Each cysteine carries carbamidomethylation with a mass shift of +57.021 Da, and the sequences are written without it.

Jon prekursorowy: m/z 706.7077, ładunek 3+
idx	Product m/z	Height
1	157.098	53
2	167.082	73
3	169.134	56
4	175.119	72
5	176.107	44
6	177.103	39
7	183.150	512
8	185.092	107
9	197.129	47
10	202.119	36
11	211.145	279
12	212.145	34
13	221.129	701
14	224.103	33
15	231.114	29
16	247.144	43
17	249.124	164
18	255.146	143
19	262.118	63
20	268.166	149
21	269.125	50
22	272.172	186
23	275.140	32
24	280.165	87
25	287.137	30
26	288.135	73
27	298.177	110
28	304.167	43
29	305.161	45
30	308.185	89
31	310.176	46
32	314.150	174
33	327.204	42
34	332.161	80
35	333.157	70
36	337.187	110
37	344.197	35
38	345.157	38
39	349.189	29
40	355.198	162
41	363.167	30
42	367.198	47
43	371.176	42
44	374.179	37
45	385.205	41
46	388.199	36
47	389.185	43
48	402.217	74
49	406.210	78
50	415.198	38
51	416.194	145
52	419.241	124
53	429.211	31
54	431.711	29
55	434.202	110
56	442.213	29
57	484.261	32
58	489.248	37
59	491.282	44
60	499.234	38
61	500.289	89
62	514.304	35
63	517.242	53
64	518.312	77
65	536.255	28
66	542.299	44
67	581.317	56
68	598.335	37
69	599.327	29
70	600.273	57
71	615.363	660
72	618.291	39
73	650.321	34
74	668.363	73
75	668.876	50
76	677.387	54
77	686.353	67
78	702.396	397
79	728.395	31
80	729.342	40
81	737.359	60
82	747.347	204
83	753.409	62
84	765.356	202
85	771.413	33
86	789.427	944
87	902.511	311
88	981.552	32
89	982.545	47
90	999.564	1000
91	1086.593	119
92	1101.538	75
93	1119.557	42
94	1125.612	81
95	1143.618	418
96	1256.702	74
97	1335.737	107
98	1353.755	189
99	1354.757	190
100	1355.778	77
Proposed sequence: TFGGAPSFPLGSPLSSPVFPR
Posterior probability: 0.99
Mods: none; Error: +3.2 ppm; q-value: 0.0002; Measured neutral mass: 2117.101 Da; Stretches of unproven order: T1-F2, P6-S7
Labelled peaks:
- 999.56: y9
- 789.43: y7
- 221.13: a2
- 615.36: y5
- 183.15: internal PL-CO
- 1143.62: y11
- 702.40: y6
- 902.51: y8
- 211.15: internal PL
- 747.35: b8-H2O
- 765.36: b8
- 1354.76: y13 M+1
- 1353.76: y13
- 272.17: y2
- 314.15: internal PSF-H2O
- 249.12: b2
- 355.20: internal PLGS
- 268.17: internal PLG
- 416.19: b5-H2O
- 255.15: y2-NH3
- 419.24: y3
- 1086.59: y10
- 434.20: b5
- 298.18: internal SPL
- 1335.74: y13-H2O
- 185.09: internal PS
- 500.29: y9++
- 308.19: y5++
- 280.17: internal SPL-H2O
- 1125.61: y11-H2O
- 332.16: internal PSF
- 406.21: a5
- 518.31: y4
- 1101.54: b12-H2O
- 1256.70: y12
- 402.22: y3-NH3
- 288.14: b3-H2O
- 167.08: internal PS-H2O
- 175.12: y1
- 333.16: internal FGGA
- 262.12: internal FGG
- 737.36: a8
- 600.27: b7-H2O
- 169.13: internal PV-CO
- 677.39: y13++
- 157.10: internal PS-CO
- 197.13: internal PV
- 982.55: y9-NH3
- 542.30: internal PSFPL
- 491.28: y9-H2O++
- 247.14: internal VF
- 1119.56: b12
- 618.29: b7
- 345.16: b4-H2O
- 598.34: y5-NH3
- 344.20: internal PVF
- 771.41: y7-H2O
- 981.55: y9-H2O
- 429.21: internal PSFP
- 363.17: b4
- 231.11: b2-H2O

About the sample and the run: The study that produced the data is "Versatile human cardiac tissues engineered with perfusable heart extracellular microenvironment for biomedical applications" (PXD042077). The sample comes from Sus scrofa domesticus. The sample: material: decellularized heart extracellular matrix hydrogel. Cleaved with trypsin. MS/MS on Q Exactive HF, fragmentation by HCD.